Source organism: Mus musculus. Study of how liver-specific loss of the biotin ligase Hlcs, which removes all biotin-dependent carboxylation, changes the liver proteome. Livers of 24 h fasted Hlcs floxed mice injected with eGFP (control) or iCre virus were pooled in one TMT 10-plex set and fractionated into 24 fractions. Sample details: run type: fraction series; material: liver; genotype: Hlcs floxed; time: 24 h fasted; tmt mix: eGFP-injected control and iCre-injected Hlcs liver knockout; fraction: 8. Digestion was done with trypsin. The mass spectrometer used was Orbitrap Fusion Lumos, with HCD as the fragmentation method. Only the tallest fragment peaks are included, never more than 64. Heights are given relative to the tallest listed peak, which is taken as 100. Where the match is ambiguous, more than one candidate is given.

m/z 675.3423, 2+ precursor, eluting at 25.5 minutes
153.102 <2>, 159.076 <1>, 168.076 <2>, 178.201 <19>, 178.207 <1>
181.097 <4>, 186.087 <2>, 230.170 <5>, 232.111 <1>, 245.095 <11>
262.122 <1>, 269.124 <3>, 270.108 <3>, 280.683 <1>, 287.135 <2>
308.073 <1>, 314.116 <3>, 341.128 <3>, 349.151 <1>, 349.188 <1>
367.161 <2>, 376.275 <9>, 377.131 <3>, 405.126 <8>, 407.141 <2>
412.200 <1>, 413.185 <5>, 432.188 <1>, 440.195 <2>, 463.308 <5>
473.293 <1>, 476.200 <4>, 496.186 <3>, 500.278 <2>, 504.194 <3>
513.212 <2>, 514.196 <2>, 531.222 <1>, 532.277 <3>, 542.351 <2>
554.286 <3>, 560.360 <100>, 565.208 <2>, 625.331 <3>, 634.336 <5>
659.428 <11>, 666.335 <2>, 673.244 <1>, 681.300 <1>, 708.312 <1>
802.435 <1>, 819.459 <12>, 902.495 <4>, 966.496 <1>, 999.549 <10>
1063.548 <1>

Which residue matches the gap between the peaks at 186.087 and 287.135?
Observed 101.048, residue mass 101.048, matched to threonine (T).

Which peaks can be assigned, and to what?
560.360: y_3+; 819.459: y_5+; 659.428: y_4+; 245.095: internal-PM(+15.99); 999.549: y_7-CH4SO+; 376.275: y_1+; 405.126: internal-PM(+15.99)C(+57.02); 230.170: cleaved tag; 463.308: y_2+; 902.495: y_6-CH4SO+; 532.277: y_7++; 504.194: internal-PM(+15.99)C(+57.02)V; 270.108: b_3-NH3+; 269.124: b_3-H2O+; 500.278: y_7-CH4SO++; 666.335: p-H2O++; 186.087: b_2+; 514.196: b_5-NH3+; 367.161: b_4-NH3+; 168.076: b_2-H2O+; 513.212: b_5-H2O+; 407.141: internal-M(+15.99)C(+57.02)V; 287.135: b_3+; 542.351: y_3-H2O+; 1063.548: y_7+; 308.073: internal-M(+15.99)C(+57.02); 966.496: y_6+; 159.076: internal-GT; 802.435: y_5-NH3+; 531.222: b_5+; 673.244: b_6-H2O+

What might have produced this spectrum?
QGTPM(+15.99)C(+57.02)VPSK(+229.16)
Confidence in the match: very high, 99%
Alternative assignments: n/a

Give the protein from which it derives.
Eukaryotic translation initiation factor 5B (Eif5b, Q05D44), residues 1117 to 1126.

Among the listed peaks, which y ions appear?
y1, y2, y3, y4, y5, y6 and y7.